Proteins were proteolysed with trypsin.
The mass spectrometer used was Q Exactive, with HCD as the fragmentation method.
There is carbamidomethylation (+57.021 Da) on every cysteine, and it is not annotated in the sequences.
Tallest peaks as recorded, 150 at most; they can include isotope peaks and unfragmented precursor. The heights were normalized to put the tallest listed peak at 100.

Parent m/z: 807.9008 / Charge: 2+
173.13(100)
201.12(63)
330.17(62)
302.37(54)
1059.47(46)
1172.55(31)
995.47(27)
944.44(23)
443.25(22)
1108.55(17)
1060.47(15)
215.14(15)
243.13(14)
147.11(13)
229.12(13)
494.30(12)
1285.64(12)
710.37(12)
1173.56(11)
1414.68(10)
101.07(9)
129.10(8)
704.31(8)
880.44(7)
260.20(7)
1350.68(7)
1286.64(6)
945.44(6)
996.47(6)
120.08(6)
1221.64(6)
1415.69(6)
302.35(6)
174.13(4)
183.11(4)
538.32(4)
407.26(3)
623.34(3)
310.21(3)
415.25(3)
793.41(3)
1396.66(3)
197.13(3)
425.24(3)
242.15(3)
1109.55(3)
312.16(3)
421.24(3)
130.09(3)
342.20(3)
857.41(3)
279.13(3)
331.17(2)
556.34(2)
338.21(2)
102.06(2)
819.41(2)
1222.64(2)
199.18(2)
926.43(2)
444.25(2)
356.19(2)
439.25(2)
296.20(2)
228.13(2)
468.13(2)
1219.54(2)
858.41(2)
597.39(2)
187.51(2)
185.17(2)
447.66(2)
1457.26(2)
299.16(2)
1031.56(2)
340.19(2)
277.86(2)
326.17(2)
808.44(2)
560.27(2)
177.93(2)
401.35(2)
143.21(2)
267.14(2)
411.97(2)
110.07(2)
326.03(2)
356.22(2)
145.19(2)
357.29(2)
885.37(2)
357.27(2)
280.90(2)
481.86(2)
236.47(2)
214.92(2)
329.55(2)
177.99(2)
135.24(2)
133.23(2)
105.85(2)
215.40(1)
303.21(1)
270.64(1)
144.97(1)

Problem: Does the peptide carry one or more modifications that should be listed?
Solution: Yes, namely oxidation on M8.

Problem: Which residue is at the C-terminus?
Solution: Lysine, symbol K.

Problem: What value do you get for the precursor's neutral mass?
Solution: With 1.00728 as the proton mass, (m/z − 1.00728) × 2 = 1613.787 Da.

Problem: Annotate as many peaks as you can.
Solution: 102.06 immonium E, 120.08 immonium F, 129.10 y1-18, 130.09 y1-17, 147.11 y1, 173.13 a2, 174.13 a2 iso1, 183.11 b2-18, 201.12 b2, 215.14 int(EL-28), 229.12 int(VE), 243.13 int(EL), 260.20 y2, 312.16 b3-18, 330.17 b3, 331.17 b3 iso1, 338.21 int(ELL-18), 342.20 int(VEL), 356.22 int(ELL), 407.26 y3, 415.25 a4, 425.24 b4-18, 443.25 b4, 444.25 b4 iso1, 494.30 y4, 538.32 b5-18, 556.34 b5, 623.34 y5, 710.37 y6, 793.41 y7-64, 857.41 y7, 858.41 y7 iso1, 880.44 y8-64, 926.43 y8-18, 944.44 y8, 945.44 y8 iso1, 995.47 y9-64, 996.47 y9-64 iso1, 1059.47 y9, 1060.47 y9 iso1, 1108.55 y10-64, 1109.55 y10-64 iso1, 1172.55 y10, 1173.56 y10 iso1, 1221.64 y11-64, 1222.64 y11-64 iso1, 1285.64 y11, 1286.64 y11 iso1, 1350.68 y12-64, 1396.66 y12-18, 1414.68 y12, 1415.69 y12 iso1

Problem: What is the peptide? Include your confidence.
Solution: TVELLDSM[+15.9949]SESFLK
P(correct): 99%

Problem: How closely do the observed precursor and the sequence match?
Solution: Calculated m/z 807.9002 implies an error of +0.7 ppm.